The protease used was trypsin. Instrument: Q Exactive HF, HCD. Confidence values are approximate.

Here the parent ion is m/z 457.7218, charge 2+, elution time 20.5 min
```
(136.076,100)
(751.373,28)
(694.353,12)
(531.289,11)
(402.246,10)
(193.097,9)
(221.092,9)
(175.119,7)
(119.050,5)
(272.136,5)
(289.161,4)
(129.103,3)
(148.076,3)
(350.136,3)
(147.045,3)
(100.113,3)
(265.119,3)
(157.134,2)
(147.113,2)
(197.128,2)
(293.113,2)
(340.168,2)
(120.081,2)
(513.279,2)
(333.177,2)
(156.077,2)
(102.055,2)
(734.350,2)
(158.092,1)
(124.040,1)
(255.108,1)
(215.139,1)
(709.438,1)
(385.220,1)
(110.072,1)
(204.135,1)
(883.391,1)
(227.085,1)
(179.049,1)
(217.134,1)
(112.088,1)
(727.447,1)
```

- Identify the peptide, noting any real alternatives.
  YGYEINR
Conf.: 0.99

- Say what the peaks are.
  136.076 imm Y; 751.373 y6; 694.353 y5; 531.289 y4; 402.246 y3; 193.097 a2; 221.092 b2; 175.119 y1; 272.136 y2-NH3; 289.161 y2; 350.136 internal GYE; 265.119 internal YE-CO; 293.113 internal YE; 513.279 y4-H2O; 102.055 imm E; 734.350 y6-NH3; 158.092 y1-NH3; 385.220 y3-NH3; 112.088 imm R-NH3

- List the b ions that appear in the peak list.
  b2.

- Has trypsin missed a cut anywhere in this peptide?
  No missed cleavages.

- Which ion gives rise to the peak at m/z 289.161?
  m/z 289.161 is due to y2, that is, the last 2 residues (NR), charge 1+.

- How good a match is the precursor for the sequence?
  theoretical_mz=457.7220; error=-0.4 ppm.